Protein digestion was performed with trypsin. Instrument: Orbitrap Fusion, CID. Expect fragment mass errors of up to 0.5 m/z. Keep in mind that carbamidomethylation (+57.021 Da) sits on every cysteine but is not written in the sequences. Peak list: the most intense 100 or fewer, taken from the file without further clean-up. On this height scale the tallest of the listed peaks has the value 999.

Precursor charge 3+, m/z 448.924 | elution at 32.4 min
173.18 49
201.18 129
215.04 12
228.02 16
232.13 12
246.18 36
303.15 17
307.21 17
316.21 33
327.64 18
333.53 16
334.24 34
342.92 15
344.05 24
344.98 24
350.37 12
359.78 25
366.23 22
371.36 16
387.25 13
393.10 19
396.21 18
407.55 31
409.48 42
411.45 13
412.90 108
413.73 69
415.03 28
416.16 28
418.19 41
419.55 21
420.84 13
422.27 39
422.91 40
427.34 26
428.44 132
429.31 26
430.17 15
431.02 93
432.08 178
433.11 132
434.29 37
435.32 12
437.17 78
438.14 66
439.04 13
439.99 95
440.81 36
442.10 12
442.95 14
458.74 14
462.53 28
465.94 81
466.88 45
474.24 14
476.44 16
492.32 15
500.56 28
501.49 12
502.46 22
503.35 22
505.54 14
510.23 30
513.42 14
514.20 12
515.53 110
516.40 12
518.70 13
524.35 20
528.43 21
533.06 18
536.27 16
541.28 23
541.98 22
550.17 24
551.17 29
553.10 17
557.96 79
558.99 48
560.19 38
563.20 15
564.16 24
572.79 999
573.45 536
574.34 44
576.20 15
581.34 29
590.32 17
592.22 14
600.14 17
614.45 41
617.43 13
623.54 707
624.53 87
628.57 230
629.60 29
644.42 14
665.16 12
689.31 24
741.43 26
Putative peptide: VTDVLKEGQEVK
Probability: 0.99
Mods: none; Chemical formula: C58H101N15O21; Monoisotopic mass: 1343.7296 Da; Explained intensity: 39%; Bonds covered: 8 of 11; Neutral mass: 1343.750 Da
Fragment assignments: 201.18: b2, 246.18: y2, 316.21: b3, 412.90: b8-H2O^2, 465.94: y8^2, 503.35: y4, 515.53: y9^2, 528.43: b5, 572.79: y10^2, 623.54: y11^2, 689.31: y6